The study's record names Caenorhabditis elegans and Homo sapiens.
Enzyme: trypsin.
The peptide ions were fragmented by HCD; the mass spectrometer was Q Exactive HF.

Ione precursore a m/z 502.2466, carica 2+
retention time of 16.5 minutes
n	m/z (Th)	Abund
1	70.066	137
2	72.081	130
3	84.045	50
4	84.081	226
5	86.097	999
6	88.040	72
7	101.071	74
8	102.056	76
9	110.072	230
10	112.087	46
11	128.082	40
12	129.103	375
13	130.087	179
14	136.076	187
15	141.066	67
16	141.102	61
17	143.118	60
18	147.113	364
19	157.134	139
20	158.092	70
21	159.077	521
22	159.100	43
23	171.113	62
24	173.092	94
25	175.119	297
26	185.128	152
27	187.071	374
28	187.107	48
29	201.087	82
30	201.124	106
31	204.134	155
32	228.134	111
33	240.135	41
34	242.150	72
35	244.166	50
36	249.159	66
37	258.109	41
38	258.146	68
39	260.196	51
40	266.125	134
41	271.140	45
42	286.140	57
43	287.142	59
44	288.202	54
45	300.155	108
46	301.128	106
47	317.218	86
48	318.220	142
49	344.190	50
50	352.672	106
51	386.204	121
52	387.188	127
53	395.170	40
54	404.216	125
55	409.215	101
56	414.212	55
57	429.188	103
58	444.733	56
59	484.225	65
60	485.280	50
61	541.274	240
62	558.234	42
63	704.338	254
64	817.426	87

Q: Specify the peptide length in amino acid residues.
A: Peptide length = 8 residues.

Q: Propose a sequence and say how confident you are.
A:
1. DALYHQEK (confidence 99%)

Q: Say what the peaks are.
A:
  84.045 immonium E-H2O
  84.081 immonium K-NH3
  86.097 immonium L/I
  88.040 a1
  101.071 immonium Q
  102.056 immonium E
  110.072 immonium H
  129.103 y1-H2O
  130.087 y1-NH3
  136.076 immonium Y
  147.113 y1
  157.134 internal AL-CO
  159.077 a2
  185.128 internal AL
  187.071 b2
  258.109 internal QE
  258.146 y2-H2O
  266.125 internal HQ
  271.140 y4^2
  300.155 b3
  301.128 internal YH
  352.672 y5^2
  386.204 y3-H2O
  387.188 y3-NH3
  395.170 internal HQE
  404.216 y3
  409.215 y6^2
  414.212 internal LYH
  429.188 internal YHQ
  444.733 y7^2
  541.274 y4
  558.234 internal YHQE
  704.338 y5
  817.426 y6

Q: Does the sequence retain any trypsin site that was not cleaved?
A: Zero missed sites.